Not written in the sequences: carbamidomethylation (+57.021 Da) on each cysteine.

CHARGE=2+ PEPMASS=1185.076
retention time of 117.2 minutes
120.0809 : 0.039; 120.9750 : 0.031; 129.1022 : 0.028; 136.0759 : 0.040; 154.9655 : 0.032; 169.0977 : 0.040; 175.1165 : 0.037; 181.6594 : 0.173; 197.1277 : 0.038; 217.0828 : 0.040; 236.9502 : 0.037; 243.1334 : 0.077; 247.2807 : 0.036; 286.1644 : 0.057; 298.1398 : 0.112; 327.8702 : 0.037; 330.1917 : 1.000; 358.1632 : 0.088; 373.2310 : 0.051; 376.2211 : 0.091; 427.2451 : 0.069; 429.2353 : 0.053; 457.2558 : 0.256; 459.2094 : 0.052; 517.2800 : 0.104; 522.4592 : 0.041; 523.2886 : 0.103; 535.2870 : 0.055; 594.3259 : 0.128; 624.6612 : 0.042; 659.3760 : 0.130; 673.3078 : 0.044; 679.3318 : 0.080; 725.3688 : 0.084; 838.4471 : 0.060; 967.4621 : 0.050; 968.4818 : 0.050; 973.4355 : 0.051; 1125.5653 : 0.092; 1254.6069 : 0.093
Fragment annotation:
m/z 376.22: y3 +TQK
m/z 523.29: y4 +F
m/z 594.33: y5 +A
m/z 725.37: y6 +M
m/z 838.45: y7 +L
m/z 1125.57: y10 +SAE
m/z 1254.61: y11 +E
m/z 429.24: b4
m/z 673.31: b6 +ED
m/z 129.10: y1-18
m/z 169.10: b2-18
m/z 298.14: b3-18
m/z 358.16: int. LED
m/z 459.21: int. SELE
m/z 120.08: imm. F
Peptide: VSELEDLTDLESAELMAFTQK
Match confidence: 0.90
Modified residues: none
Bonds covered: 9 of 20
Residues the ladder does not order: V1-L4, E5-D6, L7-L10, S12-E14, T19-K21

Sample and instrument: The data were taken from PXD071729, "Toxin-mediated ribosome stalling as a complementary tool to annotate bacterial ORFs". The sample is from Mycobacterium tuberculosis H37Rv. Proteins were cut into peptides with trypsin. Acquisition instrument: Orbitrap Eclipse.